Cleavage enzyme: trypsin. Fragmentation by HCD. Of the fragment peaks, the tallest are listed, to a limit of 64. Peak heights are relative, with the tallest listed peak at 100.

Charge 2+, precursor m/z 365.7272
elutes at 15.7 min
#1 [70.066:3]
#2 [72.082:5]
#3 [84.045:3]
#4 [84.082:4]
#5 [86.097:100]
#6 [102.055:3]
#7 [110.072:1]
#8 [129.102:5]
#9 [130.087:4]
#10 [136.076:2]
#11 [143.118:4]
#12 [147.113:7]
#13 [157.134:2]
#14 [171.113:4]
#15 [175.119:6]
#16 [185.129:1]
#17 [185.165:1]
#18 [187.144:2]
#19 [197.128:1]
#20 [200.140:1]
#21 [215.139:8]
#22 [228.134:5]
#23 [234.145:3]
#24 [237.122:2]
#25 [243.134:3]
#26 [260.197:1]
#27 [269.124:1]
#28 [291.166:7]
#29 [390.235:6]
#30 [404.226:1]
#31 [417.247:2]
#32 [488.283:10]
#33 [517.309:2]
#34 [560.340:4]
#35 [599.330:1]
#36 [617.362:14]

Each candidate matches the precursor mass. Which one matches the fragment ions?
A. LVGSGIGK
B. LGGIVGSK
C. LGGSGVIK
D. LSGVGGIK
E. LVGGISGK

Answer: B (LGGIVGSK). b and y ion matches: 2 for A, 8 for B, 6 for C, 3 for D and 3 for E.

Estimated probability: 99%
Matched peaks:
  72.082 imm. V
  84.082 imm. K-NH3
  86.097 imm. L/I
  129.102 y1-H2O
  130.087 y1-NH3
  143.118 a2
  147.113 y1
  171.113 b2
  200.140 a3
  228.134 b3
  234.145 y2
  291.166 y3
  390.235 y4
  560.340 y6
  617.362 y7